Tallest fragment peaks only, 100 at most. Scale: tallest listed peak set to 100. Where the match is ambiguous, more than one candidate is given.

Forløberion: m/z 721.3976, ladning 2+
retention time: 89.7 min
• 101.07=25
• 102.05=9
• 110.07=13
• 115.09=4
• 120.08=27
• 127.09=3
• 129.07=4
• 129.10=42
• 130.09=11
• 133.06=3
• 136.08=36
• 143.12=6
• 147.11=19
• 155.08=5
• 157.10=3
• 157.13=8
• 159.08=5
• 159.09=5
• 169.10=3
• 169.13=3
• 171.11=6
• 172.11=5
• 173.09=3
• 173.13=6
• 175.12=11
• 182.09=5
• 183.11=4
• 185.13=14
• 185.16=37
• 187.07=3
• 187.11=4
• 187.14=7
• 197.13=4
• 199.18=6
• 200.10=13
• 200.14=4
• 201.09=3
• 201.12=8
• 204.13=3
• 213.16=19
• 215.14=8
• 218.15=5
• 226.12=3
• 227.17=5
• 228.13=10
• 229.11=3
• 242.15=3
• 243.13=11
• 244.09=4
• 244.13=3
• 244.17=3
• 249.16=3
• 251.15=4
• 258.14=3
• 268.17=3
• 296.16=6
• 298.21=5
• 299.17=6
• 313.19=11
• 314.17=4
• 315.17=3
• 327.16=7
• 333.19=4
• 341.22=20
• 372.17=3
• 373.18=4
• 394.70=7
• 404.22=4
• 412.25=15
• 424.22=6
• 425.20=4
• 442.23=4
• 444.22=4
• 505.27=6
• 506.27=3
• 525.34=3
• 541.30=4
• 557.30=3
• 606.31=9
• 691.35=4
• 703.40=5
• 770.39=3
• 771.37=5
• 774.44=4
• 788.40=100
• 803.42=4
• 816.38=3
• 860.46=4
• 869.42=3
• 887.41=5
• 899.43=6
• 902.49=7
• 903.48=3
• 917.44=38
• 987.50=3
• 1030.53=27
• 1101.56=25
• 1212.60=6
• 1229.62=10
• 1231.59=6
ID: no reliable match

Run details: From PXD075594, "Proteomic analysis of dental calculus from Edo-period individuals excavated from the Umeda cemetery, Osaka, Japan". Palaeoproteomic analysis of dental calculus from premodern commoners buried in an urban cemetery, used to identify dietary proteins and assess the accessibility of food items. Calculus from each individual was extracted separately, and EDTA and pellet fractions were analysed by LC-MS/MS alongside bone collagen stable isotope analysis. Calculus (<10 mg) decalcified with EDTA (Tryps-IN protocol); EDTA supernatant and washed pellet fractions digested with trypsin and Lys-C, C18 StageTip cleanup; LC-MS/MS on Orbitrap Q Exactive Plus. Recorded for this sample: organism: Homo sapiens; material: dental calculus (archaeological). Proteolysis was carried out with trypsin. Instrument: Q Exactive Plus; fragmentation: HCD.